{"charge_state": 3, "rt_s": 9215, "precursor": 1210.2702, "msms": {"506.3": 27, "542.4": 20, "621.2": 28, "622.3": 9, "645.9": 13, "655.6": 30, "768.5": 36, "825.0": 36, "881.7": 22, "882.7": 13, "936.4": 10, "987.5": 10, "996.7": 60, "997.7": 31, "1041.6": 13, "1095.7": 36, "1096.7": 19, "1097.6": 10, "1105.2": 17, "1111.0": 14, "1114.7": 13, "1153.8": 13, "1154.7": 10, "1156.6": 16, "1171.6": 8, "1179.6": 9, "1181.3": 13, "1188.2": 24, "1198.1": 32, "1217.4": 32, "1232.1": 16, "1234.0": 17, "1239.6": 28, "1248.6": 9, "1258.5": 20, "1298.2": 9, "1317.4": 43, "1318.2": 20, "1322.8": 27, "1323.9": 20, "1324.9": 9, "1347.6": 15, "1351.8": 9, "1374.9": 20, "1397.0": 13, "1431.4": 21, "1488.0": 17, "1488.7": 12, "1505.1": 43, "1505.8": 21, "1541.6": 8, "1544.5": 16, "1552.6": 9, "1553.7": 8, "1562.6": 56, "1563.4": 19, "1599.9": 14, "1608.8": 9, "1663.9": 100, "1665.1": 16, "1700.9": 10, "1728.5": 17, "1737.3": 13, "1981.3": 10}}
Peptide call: [TMT6plex]-ALQLILDVLNPETSEDENDRVVVTDDSDER, probability 99%
Modifications: a TMT 6/10/11-plex tag on the N-terminus; Formula: C149[13C]4H251N40[15N]O60; Precursor error: -1.8 ppm; Bonds covered: 15 of 29; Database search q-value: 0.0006; Source protein: Myb-binding protein 1A (MYBBP1A, Q9BQG0); Location: 685-714; Organism: Homo sapiens; Stretches of unproven order: A1-Q3, L9-N10, P11-D16, E17-D19, T24-D25, S27-R30
Identified fragments: 996.7 [b7], 1562.6 [b26 2+], 1505.1 [b25 2+], 1317.4 [y23 2+], 768.5 [b5], 825.0 [y14 2+], 1095.7 [b8], 997.7 [b7 isotope], 655.6 [b4], 621.2 [y5], 506.3 [y4], 1322.8 [b10], 881.7 [b6], 1431.4 [y25 2+], 1374.9 [y24 2+], 542.4 [b3], 1323.9 [b10 isotope], 1096.7 [b8 isotope], 1488.0 [y26 2+], 1544.5 [y27 2+], 1347.6 [b22 2+], 1397.0 [b23 2+], 645.9 [y11 2+], 936.4 [y8], 1248.6 [b20 2+], 622.3 [y5 isotope], 1298.2 [b21 2+]

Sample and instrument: Taxon: Homo sapiens. enzyme=trypsin. Fragment spectra were generated by CID and measured on Orbitrap Fusion. MS2 resolution: low (0.5 m/z tolerance).